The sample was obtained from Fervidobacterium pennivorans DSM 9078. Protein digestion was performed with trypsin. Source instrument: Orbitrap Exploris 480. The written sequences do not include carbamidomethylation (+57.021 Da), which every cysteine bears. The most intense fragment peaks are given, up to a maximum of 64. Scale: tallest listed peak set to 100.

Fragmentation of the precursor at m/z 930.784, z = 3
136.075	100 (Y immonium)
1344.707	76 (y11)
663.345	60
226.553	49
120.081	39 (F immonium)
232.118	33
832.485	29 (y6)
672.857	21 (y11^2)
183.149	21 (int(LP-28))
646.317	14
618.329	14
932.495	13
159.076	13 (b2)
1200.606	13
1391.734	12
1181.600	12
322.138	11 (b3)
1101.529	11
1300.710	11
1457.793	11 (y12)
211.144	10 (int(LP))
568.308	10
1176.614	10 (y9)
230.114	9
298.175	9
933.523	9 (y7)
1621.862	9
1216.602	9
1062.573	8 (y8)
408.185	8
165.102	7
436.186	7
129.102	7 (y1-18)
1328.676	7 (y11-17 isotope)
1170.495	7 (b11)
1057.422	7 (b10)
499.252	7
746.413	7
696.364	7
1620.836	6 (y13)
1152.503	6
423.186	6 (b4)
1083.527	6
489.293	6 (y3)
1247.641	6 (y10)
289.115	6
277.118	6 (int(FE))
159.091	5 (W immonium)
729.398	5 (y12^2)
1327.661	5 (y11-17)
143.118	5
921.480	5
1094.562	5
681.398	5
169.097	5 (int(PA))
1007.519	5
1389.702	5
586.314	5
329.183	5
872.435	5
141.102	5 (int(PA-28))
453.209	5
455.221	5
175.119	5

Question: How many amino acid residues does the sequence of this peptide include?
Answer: Its length is 24 residues.

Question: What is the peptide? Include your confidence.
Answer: TGYTGEDGFELYLPANETPFVWRK
Certainty: 0.99
Runners-up: n/a

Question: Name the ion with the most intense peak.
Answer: The peak at m/z 136.075 comes from Y immonium, that is, the immonium ion of tyrosine.

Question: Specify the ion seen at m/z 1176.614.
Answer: m/z 1176.614: y9, the last 9 residues (NETPFVWRK), charge 1+.

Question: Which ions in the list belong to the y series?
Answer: y3, y6, y7, y8, y9, y10, y11, y12 and y13.